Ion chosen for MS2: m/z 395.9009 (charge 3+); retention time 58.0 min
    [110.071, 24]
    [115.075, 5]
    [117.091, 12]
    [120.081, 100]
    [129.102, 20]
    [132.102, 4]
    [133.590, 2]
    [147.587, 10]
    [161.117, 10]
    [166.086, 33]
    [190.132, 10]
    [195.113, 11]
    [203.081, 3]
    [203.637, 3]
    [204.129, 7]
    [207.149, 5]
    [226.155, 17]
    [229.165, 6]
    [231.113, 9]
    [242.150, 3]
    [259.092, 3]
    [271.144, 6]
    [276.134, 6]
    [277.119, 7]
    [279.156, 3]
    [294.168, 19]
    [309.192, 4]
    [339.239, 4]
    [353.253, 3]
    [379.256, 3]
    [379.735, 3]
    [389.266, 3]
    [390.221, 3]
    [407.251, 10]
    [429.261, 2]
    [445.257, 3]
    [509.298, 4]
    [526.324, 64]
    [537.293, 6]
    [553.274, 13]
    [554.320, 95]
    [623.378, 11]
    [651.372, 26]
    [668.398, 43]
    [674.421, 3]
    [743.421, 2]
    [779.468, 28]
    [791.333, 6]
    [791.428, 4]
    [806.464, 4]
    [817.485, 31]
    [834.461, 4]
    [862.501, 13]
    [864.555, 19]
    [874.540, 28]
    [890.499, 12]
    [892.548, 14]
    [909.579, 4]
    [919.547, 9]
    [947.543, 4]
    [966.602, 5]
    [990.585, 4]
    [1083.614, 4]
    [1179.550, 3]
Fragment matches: {"166.086": "y1 +F", "294.168": "b2 +HR", "147.587": "b2 2+", "407.251": "b3 +L", "204.129": "b3 2+", "554.320": "b4 +F", "651.372": "b5 +P", "779.468": "b6 +K", "892.548": "b7 +L", "276.134": "y2-H2O", "277.119": "y2-NH3", "537.293": "b4-NH3", "874.540": "b7-H2O", "379.256": "a3", "526.324": "a4", "623.378": "a5", "864.555": "a7", "226.155": "int PK", "242.150": "int LQ", "339.239": "int PKL", "110.071": "immonium H", "120.081": "immonium F"}
Putative peptide: HRLFPKLQF
Certainty: very strong, 99%
Other candidates: n/a
Modifications: none; Explained intensity: 64%; Protein: TIMELESS-interacting protein (TIPIN, Q9BVW5); Location: 112-120

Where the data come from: Biological source: Homo sapiens. Recorded for this sample: material: lung tumor tissue; clinical group: non-small cell lung carcinoma; extract: MHC class I immunoprecipitation (W6/32), eluted peptides. Note that the peptides were measured with no protease digestion. These spectra were measured on orbitrap.